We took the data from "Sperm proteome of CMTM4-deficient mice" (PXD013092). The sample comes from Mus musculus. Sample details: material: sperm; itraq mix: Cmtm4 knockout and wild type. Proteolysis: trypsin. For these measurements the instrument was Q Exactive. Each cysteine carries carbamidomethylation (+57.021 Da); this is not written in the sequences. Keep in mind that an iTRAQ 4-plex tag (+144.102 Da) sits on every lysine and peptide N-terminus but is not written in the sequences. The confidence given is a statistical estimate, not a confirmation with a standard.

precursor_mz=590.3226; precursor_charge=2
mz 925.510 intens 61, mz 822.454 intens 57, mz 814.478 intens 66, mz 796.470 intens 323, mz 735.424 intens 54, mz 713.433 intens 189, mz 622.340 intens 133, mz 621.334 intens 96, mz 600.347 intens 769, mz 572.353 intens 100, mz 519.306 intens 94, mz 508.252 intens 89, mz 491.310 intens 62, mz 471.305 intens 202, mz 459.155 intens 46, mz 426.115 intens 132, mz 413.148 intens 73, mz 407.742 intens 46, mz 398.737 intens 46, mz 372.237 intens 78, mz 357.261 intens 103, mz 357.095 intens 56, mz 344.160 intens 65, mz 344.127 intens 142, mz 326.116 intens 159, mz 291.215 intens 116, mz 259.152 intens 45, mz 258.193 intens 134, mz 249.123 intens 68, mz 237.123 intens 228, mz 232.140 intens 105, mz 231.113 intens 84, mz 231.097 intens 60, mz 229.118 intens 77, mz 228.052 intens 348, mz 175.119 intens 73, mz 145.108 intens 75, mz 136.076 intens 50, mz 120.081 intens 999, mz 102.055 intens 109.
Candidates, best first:
1. LVNELTEFA (confidence 0.99)
Mods: only the fixed ones | Monoisotopic mass: 1178.6305 Da | Matched intensity: 59% | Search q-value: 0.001 | Source protein: Albumin (ALB, P02769) | Residues: 66-74 | Organism: Bos taurus | Cleavage: one end was not made by the enzyme | Residues whose order the peaks leave open: F8-A9
Peak identities: 237.123 is y2 +FA; 258.193 is b1 +L; 357.261 is b2 +V; 471.305 is b3 +N; 600.347 is b4 +E; 713.433 is b5 +L; 814.478 is b6 +T; 796.470 is b6-H2O; 925.510 is b7-H2O; 572.353 is a4; 231.097 is int TE; 102.055 is Imm-E; 120.081 is Imm-F; 145.108 is tag ion